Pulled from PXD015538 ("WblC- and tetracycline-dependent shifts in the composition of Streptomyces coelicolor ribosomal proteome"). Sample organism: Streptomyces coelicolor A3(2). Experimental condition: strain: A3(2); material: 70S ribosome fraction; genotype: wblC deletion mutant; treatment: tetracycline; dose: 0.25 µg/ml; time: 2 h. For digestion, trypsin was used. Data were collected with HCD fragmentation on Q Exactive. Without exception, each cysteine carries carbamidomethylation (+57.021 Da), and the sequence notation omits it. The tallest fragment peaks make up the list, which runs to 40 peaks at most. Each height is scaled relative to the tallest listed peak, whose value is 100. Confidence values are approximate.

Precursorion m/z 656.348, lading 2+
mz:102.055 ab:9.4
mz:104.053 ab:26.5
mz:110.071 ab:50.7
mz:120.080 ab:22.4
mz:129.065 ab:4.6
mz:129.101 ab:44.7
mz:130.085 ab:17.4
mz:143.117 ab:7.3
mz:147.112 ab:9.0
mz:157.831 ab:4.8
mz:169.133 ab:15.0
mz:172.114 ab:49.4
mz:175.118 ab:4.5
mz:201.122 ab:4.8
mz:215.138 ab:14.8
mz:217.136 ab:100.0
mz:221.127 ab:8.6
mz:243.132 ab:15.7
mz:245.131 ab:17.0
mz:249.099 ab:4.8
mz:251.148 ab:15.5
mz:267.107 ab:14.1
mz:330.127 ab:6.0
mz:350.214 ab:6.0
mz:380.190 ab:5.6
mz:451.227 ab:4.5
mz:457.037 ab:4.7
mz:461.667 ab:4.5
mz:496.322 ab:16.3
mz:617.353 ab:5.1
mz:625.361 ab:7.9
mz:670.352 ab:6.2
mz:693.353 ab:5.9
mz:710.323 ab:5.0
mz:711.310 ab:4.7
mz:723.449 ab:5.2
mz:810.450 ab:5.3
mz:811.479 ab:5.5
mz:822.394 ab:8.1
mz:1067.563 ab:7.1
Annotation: 147.112 y(1) +K, 496.322 y(4) +HLV, 625.361 y(5) +E, 1067.563 y(9), 245.131 b(2) +ML, 129.101 y(1)-H2O, 130.085 y(1)-NH3, 217.136 a(2), 215.138 int(LE-CO), 243.132 int(LE), 251.148 int(HL), 267.107 int(EH), 330.127 int(EEA), 350.214 int(HLV), 380.190 int(LEH), 451.227 int(ALEH), 102.055 immonium E, 104.053 immonium M, 110.071 immonium H
Peptide: MLEEALEHLVK
Confidence: highly likely, 90%
Formula: C58H98N14O18S | Calculated monoisotopic mass: 1310.6904 Da | Intensity explained: 68% | Bonds covered: 4 of 10 | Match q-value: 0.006 | Protein's organism: Streptomyces coelicolor